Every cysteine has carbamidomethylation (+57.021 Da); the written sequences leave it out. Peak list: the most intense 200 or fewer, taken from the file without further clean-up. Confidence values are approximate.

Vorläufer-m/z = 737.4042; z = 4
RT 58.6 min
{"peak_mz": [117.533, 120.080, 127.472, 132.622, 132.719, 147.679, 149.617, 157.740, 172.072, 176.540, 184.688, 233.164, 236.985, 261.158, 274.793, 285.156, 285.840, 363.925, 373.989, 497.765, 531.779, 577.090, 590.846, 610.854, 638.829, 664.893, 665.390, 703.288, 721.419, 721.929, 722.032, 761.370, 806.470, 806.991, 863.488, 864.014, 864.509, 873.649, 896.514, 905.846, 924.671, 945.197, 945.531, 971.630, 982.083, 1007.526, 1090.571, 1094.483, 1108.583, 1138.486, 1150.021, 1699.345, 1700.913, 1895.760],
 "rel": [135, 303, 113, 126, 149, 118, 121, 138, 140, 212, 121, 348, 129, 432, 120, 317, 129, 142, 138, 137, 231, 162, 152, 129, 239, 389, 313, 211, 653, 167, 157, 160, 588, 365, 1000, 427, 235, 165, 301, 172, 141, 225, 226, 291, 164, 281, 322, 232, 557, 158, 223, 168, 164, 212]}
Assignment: LFIRSM[Oxidation]GEGTINGLLDELLQTRVLNK - tentative
Neutral mass: 2945.588 Da
Identified fragments:
863.488,y15 2+
721.419,y12 2+
806.470,y14 2+
261.158,b2
233.164,a2
285.156,int. ING
120.080,immonium F

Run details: The sample was prepared from Homo sapiens. Enzymatic digestion was performed using trypsin. Fragmented by HCD.